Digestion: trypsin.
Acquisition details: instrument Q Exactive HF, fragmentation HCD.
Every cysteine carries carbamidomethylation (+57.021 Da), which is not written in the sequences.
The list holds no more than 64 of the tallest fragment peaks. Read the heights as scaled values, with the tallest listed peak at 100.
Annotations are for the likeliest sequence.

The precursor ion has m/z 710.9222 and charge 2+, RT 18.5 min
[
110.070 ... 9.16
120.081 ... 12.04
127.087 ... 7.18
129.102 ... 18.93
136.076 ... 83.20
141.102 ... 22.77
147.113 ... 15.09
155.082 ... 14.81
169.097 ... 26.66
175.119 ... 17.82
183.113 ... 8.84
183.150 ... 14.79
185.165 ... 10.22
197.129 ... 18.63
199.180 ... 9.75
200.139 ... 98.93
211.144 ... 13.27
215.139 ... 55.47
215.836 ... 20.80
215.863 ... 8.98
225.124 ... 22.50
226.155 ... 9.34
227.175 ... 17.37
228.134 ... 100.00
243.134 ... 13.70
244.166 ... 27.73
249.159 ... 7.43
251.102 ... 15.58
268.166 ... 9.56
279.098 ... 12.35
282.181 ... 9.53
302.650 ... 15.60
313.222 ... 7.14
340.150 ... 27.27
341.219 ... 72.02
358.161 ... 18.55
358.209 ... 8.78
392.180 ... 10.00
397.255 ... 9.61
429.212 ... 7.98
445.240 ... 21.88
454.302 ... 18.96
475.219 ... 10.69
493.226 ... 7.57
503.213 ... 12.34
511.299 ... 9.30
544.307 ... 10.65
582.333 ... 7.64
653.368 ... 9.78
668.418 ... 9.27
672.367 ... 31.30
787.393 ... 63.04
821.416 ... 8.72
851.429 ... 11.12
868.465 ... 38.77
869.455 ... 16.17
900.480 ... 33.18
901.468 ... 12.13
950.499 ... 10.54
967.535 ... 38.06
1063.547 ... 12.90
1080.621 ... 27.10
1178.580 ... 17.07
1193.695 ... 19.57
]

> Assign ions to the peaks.
110.070	imm H
129.102	y1-18
147.113	y1
200.139	a2
228.134	b2
313.222	a3
341.219	b3
397.255	y3
454.302	b4
511.299	y4
582.333	y5
653.368	y6
851.429	y8-17
868.465	y8
950.499	y9-17
967.535	y9
1080.621	y10
1193.695	y11

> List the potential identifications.
NILLVNTAANHLK
Certainty: near certain
Apparently also in the isolation window: ELDYLDGAVSNPK/2 at m/z 710.85, with b2 243.134, y2 244.166, b3 358.161, y3 358.209, y4 445.240, y5 544.307, y7 672.367, y8 787.393, y9 900.480, y10 1063.547